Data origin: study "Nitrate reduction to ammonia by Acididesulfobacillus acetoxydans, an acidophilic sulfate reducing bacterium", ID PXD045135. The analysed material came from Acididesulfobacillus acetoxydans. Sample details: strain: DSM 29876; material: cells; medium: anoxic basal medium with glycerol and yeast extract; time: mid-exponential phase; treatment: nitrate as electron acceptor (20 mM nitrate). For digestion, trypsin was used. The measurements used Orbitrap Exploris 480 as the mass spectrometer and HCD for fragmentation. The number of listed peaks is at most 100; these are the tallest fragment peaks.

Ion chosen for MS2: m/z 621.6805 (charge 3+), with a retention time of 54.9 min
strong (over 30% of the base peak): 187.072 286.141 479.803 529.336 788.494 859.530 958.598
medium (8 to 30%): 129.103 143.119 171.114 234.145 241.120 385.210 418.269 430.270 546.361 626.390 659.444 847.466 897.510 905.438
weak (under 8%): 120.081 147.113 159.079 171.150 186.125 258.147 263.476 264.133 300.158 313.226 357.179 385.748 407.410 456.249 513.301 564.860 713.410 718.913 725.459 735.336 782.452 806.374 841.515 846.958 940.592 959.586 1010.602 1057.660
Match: GIEQAVDAVVAELKAISK, carrying a sodium ion in place of a proton (+21.982 Da) at an undetermined site
Match confidence: highly likely
From protein: Chaperonin GroEL (groEL, A0A8S0XW11)
Matched peaks: 859.530 [y8]; 958.598 [y9]; 479.803 [y9++]; 788.494 [y7]; 529.336 [y10++]; 143.119 [a2]; 659.444 [y6]; 234.145 [y2]; 905.438 [b9]; 129.103 [y1-H2O]; 546.361 [y5]; 430.270 [y8++]; 418.269 [y4]; 847.466 [y16++ 13C]; 171.114 [b2]; 846.958 [y16++]; 147.113 [y1]; 564.860 [y11++]; 1057.660 [y10]; 806.374 [b8]; 782.452 [y15++]; 841.515 [y8-H2O]; 735.336 [b7]; 313.226 [internal LKA]; 300.158 [b3]; 940.592 [y9-H2O]; 385.748 [y7-H2O++]